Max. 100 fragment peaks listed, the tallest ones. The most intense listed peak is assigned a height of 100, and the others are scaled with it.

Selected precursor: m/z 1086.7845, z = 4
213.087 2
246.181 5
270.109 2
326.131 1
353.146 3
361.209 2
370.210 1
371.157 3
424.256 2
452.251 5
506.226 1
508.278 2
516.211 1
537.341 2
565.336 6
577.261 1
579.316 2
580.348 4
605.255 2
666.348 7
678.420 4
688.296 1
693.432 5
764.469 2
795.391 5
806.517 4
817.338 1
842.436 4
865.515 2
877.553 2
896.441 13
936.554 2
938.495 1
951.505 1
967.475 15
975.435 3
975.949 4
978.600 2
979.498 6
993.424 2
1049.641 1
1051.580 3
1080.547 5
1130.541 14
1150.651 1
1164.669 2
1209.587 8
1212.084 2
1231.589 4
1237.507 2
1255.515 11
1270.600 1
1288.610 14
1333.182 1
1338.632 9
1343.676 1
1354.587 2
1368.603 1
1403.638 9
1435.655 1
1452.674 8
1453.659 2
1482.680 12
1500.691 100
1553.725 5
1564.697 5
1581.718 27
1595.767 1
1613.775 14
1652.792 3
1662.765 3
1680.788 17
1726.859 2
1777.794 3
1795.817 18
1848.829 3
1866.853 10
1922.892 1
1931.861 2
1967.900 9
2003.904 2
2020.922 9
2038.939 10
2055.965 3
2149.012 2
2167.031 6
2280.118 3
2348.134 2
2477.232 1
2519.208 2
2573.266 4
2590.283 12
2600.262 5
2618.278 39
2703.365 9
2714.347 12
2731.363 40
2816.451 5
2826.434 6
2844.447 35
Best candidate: KLTQNQEHTEENEVDATAKPTGPVILPDGTYATESAFDVK, 0.99
PTMs: none
Calculated mass: 4343.1081 Da
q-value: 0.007
Source protein: Coatomer subunit beta (SEC26, P41810)
Position in protein: 496-535
Annotated peaks: 246.18 = y2; 361.21 = y3; 508.28 = y4; 579.32 = y5; 666.35 = y6; 795.39 = y7; 896.44 = y8; 967.48 = y9; 1130.54 = y10; 1231.59 = y11; 1288.61 = y12; 1403.64 = y13; 1500.69 = y14; 1613.78 = y15; 1726.86 = y16; 842.44 = b7; 979.50 = b8; 1080.55 = b9; 1209.59 = b10; 1338.63 = b11; 1452.67 = b12; 1581.72 = b13; 1680.79 = b14; 1795.82 = b15; 1866.85 = b16; 1967.90 = b17; 2038.94 = b18; 2167.03 = b19; 2519.21 = b23; 2618.28 = b24; 2731.36 = b25; 2844.45 = b26; 1270.60 = y12-H2O; 1482.68 = y14-H2O; 1595.77 = y15-H2O; 1435.66 = b12-NH3; 1564.70 = b13-NH3; 1662.77 = b14-H2O; 1777.79 = b15-H2O; 1848.83 = b16-H2O; 975.95 = b17-NH3++; 2020.92 = b18-H2O; 2149.01 = b19-H2O; 2600.26 = b24-H2O; 2714.35 = b25-NH3; 2826.43 = b26-H2O; 951.51 = a8; 1553.73 = a13; 1652.79 = a14; 2590.28 = a24; 2703.37 = a25; 2816.45 = a26; 213.09 = int. PD; 270.11 = int. PDG; 371.16 = int. PDGT; 452.25 = int. PTGPV; 565.34 = int. PTGPVI; 605.26 = int. PDGTYA

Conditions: Origin (species): Saccharomyces cerevisiae. Recorded for this sample: material: affinity pull-down eluate. Enzymatic digestion was performed using trypsin. Instrument: Orbitrap Fusion Lumos. Note that fragments of known charge are reported as if singly charged.